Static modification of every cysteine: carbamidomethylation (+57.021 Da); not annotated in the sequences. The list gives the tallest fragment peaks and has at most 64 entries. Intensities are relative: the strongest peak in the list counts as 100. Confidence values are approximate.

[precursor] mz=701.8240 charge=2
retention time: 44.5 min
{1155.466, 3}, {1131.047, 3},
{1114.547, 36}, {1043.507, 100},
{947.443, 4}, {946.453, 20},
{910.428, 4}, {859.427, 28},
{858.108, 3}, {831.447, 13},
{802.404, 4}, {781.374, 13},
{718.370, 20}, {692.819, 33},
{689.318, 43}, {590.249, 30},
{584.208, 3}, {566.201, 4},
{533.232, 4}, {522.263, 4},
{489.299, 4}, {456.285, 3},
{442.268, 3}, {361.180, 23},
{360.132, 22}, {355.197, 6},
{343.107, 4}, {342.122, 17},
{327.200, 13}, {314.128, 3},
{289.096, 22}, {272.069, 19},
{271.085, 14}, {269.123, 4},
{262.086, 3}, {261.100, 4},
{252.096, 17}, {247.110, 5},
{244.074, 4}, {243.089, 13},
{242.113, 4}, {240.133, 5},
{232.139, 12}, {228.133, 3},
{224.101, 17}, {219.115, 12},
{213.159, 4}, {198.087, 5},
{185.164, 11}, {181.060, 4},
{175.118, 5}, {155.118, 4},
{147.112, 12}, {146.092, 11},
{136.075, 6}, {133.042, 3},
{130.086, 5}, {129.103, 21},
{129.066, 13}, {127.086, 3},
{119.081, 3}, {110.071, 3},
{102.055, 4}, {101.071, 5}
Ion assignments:
| m/z | ion |
|---|---|
| 175.118 | y1 |
| 232.139 | y2 |
| 361.180 | y3 |
| 533.232 | y5 |
| 590.249 | y6 |
| 689.318 | y7 |
| 802.404 | y8 |
| 859.427 | y9 |
| 946.453 | y10 |
| 1043.507 | y11 |
| 522.263 | y11++ |
| 1114.547 | y12 |
| 289.096 | b2 |
| 360.132 | b3 |
| 271.085 | b2-H2O |
| 272.069 | b2-NH3 |
| 342.122 | b3-H2O |
| 343.107 | b3-NH3 |
| 584.208 | b6-NH3 |
| 101.071 | a1 |
| 261.100 | a2 |
| 692.819 | precursor-H2O++ |
| 185.164 | internal-IV-CO |
| 213.159 | internal-IV |
| 224.101 | internal-PSG-H2O |
| 242.113 | internal-PSG |
| 327.200 | internal-GIVG |
| 355.197 | internal-PSGI |
| 102.055 | imm. E |
| 133.042 | imm. C(cam) |
Top hit: QCAPSGIVGGDEGR
Reliability: secure, 99%
Mods: only the fixed ones | Chemical formula: C55H91N19O22S | Precursor error: +2.0 ppm | From protein: UPAR/Ly6 domain-containing protein qvr (MEDL_29664, A0A8S3S9U9) | Residues: 109-122 | Protein's organism: Mytilus edulis

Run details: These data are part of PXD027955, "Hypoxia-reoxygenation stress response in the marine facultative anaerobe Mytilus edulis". The biological source of the sample is Mytilus edulis. Sample conditions: material: digestive gland mitochondria; extract: phosphoprotein enrichment; treatment: normoxic control. Digestion was done with trypsin. Data were collected on Q Exactive.